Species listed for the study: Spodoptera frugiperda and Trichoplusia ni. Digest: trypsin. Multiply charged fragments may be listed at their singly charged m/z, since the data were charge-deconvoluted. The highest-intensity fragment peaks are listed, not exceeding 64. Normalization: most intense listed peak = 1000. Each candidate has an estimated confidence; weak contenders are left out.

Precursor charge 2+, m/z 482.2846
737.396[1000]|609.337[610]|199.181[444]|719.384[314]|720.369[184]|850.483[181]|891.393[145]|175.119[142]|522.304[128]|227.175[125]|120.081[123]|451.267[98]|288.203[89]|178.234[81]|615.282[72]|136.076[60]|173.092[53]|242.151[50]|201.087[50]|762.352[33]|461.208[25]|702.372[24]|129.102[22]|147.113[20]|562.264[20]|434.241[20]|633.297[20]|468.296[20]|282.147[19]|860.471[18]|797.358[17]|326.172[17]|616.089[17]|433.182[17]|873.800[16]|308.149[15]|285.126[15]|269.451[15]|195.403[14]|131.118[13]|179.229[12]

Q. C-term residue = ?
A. The residue is arginine (R).

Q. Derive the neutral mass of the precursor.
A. Take the m/z, subtract 1.00728, multiply what remains by 2, and you get 962.555 Da.

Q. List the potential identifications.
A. LLQSAYLR (confidence 99%)

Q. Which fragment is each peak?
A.
- 737.396: y6
- 609.337: y5
- 199.181: a2
- 719.384: y6-H2O
- 720.369: y6-NH3
- 850.483: y7
- 175.119: y1
- 522.304: y4
- 227.175: b2
- 451.267: y3
- 288.203: y2
- 136.076: imm Y
- 242.151: int(LQ)
- 434.241: y3-NH3

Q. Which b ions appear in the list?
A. b2.

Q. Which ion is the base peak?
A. It is y6 at m/z 737.396: the last 6 residues (QSAYLR), charge 1+.

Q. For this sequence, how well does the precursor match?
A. The theoretical m/z is 482.2847, which gives an error of -0.3 ppm.

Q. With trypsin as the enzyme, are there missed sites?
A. The peptide contains none.